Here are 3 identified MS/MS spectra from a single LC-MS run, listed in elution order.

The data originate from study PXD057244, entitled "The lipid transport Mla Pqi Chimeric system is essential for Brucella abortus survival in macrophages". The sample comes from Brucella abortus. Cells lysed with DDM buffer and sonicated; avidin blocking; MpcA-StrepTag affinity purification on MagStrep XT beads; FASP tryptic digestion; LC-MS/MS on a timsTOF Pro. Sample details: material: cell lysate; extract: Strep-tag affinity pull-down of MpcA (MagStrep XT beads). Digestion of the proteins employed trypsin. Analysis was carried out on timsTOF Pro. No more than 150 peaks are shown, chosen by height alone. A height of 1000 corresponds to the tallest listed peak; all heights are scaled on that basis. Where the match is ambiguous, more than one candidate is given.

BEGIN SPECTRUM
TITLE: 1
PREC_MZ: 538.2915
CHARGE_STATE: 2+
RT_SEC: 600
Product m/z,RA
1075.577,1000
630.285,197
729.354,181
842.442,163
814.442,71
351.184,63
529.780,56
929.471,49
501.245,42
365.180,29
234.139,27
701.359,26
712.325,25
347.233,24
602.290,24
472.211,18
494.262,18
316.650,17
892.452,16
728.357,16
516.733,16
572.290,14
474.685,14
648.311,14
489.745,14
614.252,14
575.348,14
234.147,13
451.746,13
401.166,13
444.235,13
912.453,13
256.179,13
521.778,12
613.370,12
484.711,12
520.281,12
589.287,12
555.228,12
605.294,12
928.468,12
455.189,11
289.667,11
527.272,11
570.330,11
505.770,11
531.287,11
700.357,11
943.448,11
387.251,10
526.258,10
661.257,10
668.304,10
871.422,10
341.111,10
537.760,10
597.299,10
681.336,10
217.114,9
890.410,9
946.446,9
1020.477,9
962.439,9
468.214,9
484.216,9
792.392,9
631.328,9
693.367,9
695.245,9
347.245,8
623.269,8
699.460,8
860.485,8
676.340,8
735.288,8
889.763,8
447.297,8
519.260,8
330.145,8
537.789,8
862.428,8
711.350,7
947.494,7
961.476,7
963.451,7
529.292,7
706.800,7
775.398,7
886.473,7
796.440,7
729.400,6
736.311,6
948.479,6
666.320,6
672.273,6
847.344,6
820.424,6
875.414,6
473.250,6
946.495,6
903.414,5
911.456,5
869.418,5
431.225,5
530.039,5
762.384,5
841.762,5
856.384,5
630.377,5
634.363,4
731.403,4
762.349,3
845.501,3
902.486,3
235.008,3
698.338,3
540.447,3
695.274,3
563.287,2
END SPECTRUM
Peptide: ASRGEEVLSK
Certainty: firm, 99%
Could also be: nothing close
Monoisotopic mass: 1074.5669 Da; Cleavages seen: 5 of 9
Identified fragments: 234.147 (y2), 347.233 (y3), 575.348 (y5), 501.245 (b5), 630.285 (b6), 729.354 (b7), 365.180 (b7++), 842.442 (b8), 929.471 (b9), 494.262 (y9-NH3++), 484.216 (b5-NH3), 711.350 (b7-H2O), 712.325 (b7-NH3), 911.456 (b9-H2O), 912.453 (b9-NH3), 473.250 (a5), 602.290 (a6), 701.359 (a7), 814.442 (a8), 529.292 (p-H2O++), 529.780 (p-NH3++), 1075.577 (p)

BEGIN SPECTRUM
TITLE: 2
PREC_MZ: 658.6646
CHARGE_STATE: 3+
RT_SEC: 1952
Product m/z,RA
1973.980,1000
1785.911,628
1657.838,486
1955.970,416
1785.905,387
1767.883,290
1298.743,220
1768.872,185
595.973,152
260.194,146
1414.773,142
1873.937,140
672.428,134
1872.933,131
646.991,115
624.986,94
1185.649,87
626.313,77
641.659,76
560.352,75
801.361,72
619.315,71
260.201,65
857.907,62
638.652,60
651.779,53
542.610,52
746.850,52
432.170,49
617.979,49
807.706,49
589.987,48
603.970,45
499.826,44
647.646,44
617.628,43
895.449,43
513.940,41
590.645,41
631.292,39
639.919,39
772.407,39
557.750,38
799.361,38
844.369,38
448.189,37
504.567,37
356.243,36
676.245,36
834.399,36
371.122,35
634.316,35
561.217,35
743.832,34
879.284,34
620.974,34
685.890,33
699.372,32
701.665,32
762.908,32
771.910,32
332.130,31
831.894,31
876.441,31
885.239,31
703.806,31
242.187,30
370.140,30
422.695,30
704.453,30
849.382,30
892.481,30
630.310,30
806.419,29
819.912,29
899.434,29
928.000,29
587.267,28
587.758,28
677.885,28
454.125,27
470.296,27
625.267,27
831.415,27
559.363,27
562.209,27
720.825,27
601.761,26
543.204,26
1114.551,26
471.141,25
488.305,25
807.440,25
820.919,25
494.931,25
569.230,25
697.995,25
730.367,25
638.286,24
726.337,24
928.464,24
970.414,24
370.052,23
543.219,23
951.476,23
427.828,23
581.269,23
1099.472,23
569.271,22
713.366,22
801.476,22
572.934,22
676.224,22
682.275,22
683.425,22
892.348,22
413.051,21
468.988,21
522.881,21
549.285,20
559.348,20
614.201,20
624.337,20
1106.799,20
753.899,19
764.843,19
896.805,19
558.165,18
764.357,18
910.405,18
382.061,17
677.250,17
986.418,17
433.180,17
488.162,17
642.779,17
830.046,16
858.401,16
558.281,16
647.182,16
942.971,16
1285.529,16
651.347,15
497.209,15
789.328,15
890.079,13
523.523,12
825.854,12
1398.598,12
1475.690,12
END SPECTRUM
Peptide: TSQDEDIRNNELALDLK
Certainty: firm, 99%
Could also be: nothing close
Monoisotopic mass: 1972.9702 Da; Cleavages seen: 12 of 16
Identified fragments: 260.194 (y2), 488.305 (y4), 559.348 (y5), 672.428 (y6), 801.476 (y7), 1185.649 (y10), 1298.743 (y11), 771.910 (y13++), 1657.838 (y14), 1785.905 (y15), 595.973 (y15+++), 1872.933 (y16), 624.986 (y16+++), 432.170 (b4), 561.217 (b5), 676.245 (b6), 789.328 (b7), 587.267 (b10++), 651.779 (b11++), 743.832 (b13++), 857.907 (b15++), 242.187 (y2-H2O), 470.296 (y4-H2O), 762.908 (y13-H2O++), 1767.883 (y15-H2O), 928.464 (y16-NH3++), 543.204 (b5-H2O), 1285.529 (b11-NH3), 642.779 (b11-H2O++), 1398.598 (b12-NH3), 849.382 (b15-NH3++), 1973.980 (p), 488.162 (int(QDED)), 677.250 (b6 M+1), 772.407 (y13++ M+1), 1768.872 (y15-H2O M+1), 1873.937 (y16 M+1)

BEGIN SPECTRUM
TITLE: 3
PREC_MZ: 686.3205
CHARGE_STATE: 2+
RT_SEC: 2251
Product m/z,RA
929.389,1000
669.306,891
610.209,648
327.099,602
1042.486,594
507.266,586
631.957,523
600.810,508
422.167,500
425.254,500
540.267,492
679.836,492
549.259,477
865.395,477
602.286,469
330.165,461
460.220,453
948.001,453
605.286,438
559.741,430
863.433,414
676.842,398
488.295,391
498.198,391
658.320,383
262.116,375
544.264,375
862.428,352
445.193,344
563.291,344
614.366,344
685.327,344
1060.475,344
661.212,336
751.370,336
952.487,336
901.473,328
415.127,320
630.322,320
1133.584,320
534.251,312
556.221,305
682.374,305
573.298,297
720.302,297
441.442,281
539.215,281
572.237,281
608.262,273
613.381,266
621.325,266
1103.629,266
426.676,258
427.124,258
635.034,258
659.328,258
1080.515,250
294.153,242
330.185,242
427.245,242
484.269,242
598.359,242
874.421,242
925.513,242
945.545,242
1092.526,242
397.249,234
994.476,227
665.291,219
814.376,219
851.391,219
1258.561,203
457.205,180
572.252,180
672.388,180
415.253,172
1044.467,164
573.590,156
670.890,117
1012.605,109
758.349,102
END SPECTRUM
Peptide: IDTLDELDYM[Oxidation]K
Certainty: firm, 99%
Could also be: nothing close
Monoisotopic mass: 1370.6275 Da; Cleavages seen: 7 of 10
Identified fragments: 294.153 (y2), 457.205 (y3), 572.237 (y4), 814.376 (y6), 929.389 (y7), 1042.486 (y8), 1258.561 (y10), 330.165 (b3), 621.325 (y5-CH4SO), 865.395 (y7-CH4SO), 540.267 (b5-H2O), 669.306 (b6-H2O), 1060.475 (b9-H2O)